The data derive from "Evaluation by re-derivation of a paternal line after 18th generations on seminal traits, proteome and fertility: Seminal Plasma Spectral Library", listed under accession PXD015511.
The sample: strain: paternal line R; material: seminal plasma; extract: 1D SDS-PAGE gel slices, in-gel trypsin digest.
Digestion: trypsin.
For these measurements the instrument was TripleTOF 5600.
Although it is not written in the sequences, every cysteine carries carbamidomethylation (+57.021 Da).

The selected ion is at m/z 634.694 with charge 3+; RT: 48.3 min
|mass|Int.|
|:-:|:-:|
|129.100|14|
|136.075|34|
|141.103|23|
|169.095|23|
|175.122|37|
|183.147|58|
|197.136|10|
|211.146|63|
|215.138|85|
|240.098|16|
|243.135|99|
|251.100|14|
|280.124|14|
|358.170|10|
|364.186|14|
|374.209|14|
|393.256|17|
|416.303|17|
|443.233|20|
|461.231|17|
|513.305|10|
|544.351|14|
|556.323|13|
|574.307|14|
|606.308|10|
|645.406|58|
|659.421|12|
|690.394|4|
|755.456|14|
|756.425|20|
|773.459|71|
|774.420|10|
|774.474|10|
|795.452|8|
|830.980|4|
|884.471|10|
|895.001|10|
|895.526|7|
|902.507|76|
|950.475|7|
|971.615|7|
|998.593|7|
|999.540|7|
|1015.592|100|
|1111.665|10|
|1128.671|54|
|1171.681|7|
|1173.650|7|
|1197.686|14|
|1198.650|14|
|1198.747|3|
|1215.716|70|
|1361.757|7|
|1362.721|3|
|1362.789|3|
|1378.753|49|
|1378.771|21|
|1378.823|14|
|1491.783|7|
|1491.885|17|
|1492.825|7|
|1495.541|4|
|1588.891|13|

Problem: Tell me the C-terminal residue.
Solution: Arginine, i.e. R.

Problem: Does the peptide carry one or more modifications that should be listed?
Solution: No reportable modification.

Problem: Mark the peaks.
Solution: 136.075 = Y immonium | 175.122 = y1 | 211.146 = PL internal | 215.138 = a2 | 243.135 = b2 | 358.170 = QTQ internal | 364.186 = LYS internal | 374.209 = PLY internal | 416.303 = y3 | 544.351 = y4 | 556.323 = y9-NH3++ | 645.406 = y5 | 755.456 = y6-H2O | 756.425 = y6-NH3 | 773.459 = y6 | 895.001 = y15++ | 902.507 = y7 | 1015.592 = y8 | 1111.665 = y9-NH3 | 1128.671 = y9 | 1197.686 = y10-H2O | 1215.716 = y10 | 1361.757 = y11-NH3 | 1378.771 = y11 | 1588.891 = y13

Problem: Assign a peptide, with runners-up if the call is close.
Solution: IEAPLYSLLEQTQLKR
Confidence: confident, 99%

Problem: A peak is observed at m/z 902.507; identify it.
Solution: For m/z 902.507, the assignment is y7: the last 7 residues (EQTQLKR), charge 1+.

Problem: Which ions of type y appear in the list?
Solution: y1, y3, y4, y5, y6, y7, y8, y9, y10, y11, y13 and y15.